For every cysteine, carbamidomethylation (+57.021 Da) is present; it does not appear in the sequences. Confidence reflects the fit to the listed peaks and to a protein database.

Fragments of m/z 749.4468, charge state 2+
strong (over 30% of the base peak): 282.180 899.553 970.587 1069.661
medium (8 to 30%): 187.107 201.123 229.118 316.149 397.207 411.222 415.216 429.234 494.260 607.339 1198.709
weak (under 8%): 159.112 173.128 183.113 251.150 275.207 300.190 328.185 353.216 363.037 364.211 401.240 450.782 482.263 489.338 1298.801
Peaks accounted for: 159.112: internal SV-CO, 173.128: a2, 183.113: b2-H2O, 187.107: internal SV, 201.123: b2, 229.118: internal VE, 275.207: y2, 282.180: b3-H2O, 300.190: b3, 316.149: internal SVE, 328.185: internal VEV, 353.216: internal APAL, 397.207: internal EVAP, 401.240: a4, 411.222: b4-H2O, 415.216: internal SVEV, 429.234: b4, 489.338: y4, 899.553: y8, 970.587: y9, 1069.661: y10, 1198.709: y11
Best match: ISVEVAPALETIKK
Reliability: very high
Mods: none; Molecular formula: C68H120N16O21; Calculated mass: 1496.8814 Da; Mass error: -1.6 ppm; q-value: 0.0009; Measured neutral mass: 1496.879 Da

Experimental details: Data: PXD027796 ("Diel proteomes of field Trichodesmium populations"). Experimental condition: organism: Trichodesmium; material: colonies of mixed morphology; setting: open ocean surface, subtropical Atlantic; extract: SDS protein extract, tryptic digest. Digest: trypsin. Instrument: Q Exactive HF.